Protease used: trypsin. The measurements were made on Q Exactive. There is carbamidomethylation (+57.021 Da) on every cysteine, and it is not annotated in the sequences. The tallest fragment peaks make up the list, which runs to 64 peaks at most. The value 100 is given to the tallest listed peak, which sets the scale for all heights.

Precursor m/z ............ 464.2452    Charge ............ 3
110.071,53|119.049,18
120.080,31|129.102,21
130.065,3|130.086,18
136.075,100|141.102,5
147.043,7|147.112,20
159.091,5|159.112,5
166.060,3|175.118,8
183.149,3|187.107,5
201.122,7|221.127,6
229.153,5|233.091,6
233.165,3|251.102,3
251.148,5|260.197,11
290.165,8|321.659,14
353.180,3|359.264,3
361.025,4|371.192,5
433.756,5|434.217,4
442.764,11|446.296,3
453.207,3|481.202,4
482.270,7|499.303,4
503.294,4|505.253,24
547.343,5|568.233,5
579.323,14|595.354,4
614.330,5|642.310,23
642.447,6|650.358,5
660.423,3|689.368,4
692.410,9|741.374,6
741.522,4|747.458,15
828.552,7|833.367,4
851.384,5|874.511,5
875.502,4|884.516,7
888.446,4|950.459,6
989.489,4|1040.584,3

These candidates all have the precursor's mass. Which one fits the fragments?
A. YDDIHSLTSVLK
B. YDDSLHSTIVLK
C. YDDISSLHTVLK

The answer is A. Counting the matched b and y ions gives 11 for A, 6 for B and 7 for C.

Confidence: 99%
Annotated peaks: [(136.075, "imm(Y)"), (110.071, "imm(H)"), (129.102, "y1-H2O"), (147.112, "y1"), (130.086, "y1-NH3"), (747.458, "y7"), (260.197, "y2"), (442.764, "y8++"), (201.122, "internal SL"), (884.516, "y8"), (159.112, "internal SV-CO"), (251.148, "internal IH"), (614.330, "y11++"), (433.756, "y8-H2O++"), (547.343, "y5"), (187.107, "internal SV"), (499.303, "y9++"), (481.202, "internal DDIH"), (660.423, "y6"), (251.102, "a2"), (359.264, "y3"), (453.207, "internal DIHS"), (446.296, "y4")]